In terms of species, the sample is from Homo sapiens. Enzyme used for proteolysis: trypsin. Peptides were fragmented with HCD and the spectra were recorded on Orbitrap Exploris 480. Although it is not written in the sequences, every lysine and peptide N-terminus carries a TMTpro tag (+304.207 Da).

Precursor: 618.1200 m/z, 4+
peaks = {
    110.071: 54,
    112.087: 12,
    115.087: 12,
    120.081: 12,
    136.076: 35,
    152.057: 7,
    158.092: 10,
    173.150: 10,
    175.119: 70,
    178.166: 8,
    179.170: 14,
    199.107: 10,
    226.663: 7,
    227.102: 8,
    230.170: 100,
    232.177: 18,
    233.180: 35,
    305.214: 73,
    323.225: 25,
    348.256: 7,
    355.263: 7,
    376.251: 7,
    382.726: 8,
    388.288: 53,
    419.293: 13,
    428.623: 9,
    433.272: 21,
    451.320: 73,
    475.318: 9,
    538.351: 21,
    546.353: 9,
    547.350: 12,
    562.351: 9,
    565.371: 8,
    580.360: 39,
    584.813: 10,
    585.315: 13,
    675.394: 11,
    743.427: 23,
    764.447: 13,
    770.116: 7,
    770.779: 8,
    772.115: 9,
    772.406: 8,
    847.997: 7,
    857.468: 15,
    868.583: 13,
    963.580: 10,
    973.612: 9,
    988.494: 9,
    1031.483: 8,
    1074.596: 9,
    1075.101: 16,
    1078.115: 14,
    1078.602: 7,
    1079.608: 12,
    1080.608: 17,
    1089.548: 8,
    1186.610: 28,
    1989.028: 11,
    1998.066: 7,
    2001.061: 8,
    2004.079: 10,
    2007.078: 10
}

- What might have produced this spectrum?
    KNKPTMNYEK | 0.99

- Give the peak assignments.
  136.076 -> Y immonium; 305.214 -> cleaved tag; 428.623 -> b3^3; 451.320 -> y1; 562.351 -> y2-H2O; 580.360 -> y2; 743.427 -> y3; 857.468 -> y4; 988.494 -> y5; 1089.548 -> y6; 1186.610 -> y7

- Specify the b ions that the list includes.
  b3.